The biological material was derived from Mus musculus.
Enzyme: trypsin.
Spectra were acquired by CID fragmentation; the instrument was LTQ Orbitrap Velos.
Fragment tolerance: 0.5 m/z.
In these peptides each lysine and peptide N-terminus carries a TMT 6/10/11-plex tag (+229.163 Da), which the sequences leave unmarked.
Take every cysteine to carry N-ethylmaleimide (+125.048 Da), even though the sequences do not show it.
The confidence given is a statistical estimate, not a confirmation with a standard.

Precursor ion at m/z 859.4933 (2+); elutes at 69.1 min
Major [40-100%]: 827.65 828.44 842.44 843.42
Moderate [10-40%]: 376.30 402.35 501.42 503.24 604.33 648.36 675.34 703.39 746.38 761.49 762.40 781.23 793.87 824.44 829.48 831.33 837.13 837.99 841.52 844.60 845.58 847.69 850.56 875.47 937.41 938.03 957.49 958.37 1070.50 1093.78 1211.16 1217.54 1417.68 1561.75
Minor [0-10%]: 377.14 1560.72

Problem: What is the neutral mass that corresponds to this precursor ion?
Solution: Computed: 1716.972 Da. Method: (m/z − 1.00728) × 2.

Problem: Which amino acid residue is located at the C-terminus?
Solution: K = lysine.

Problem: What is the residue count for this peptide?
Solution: The peptide is 11 residues long.

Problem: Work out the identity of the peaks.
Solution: 376.30 is y1 +K; 604.33 is y2 +C; 675.34 is y3 +A; 746.38 is y4 +A; 843.42 is y5 +P; 957.49 is y6 +N; 1070.50 is y7 +L; 1217.54 is y8 +F; 1417.68 is y10 +TV; 402.35 is b2 +AT; 501.42 is b3 +V; 648.36 is b4 +F; 761.49 is b5 +L; 875.47 is b6 +N; 850.56 is precursor-H2O²⁺; 762.40 is b5 iso1; 844.60 is y5 iso1; 958.37 is y6 iso1

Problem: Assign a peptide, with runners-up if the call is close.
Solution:
1. ATVFLNPAACK: 99%

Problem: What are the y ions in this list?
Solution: y1, y2, y3, y4, y5, y6, y7, y8 and y10.